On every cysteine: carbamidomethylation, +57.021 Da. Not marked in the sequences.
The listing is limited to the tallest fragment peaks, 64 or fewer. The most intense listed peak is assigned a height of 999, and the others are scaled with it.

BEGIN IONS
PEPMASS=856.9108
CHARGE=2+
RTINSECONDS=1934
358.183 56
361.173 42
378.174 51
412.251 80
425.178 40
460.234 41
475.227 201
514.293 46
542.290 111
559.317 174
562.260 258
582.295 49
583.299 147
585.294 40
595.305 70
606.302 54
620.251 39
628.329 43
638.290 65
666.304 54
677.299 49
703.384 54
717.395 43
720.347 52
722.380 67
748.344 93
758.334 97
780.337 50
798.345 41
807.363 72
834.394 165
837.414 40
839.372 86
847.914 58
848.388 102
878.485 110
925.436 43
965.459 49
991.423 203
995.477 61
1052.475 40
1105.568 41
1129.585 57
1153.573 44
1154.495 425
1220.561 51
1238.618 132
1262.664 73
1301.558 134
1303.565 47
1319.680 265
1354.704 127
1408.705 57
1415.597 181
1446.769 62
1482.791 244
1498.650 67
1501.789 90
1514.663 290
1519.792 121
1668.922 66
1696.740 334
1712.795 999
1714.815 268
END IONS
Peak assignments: y3 +ACK at 378.174 | y4 +P at 475.227 | y5 +S at 562.260 | y6 +W at 748.344 | y8 +NE at 991.423 | y9 +Y at 1154.495 | y10 +F at 1301.558 | y11 +N at 1415.597 | y12 +V at 1514.663 | y13++ +V at 807.363 | b4 at 412.251 | b5 +F at 559.317 | b6 +Y at 722.380 | b8 +NE at 965.459 | b5-NH3 at 542.290 | b10-H2O at 1220.561 | precursor-H2O++ at 847.914 | precursor-NH3++ at 848.388 | precursor at 1712.795 | int(NFY) at 425.178
Rank 1: VVVNFYNEWSPACK, probability 99%
Elemental formula: C79H113N19O22S | Intensity explained: 49% | Cleavages seen: 10 of 13 | Source protein: DUF1000-domain-containing protein (PDIGIT_LOCUS14650, A0A9W4UR37) | Location: 23-36 | Protein's organism: Periconia digitata | Observed mass: 1711.807 Da | Stretches of unproven order: N7-E8, A12-K14

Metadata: Biological source: Periconia digitata. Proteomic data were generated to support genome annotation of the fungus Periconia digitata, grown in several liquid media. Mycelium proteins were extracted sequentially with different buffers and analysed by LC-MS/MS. Sample conditions: strain: Y3 (CNCM I-4278); material: mycelium. Protease for the digest: trypsin. Instrument used: timsTOF Pro.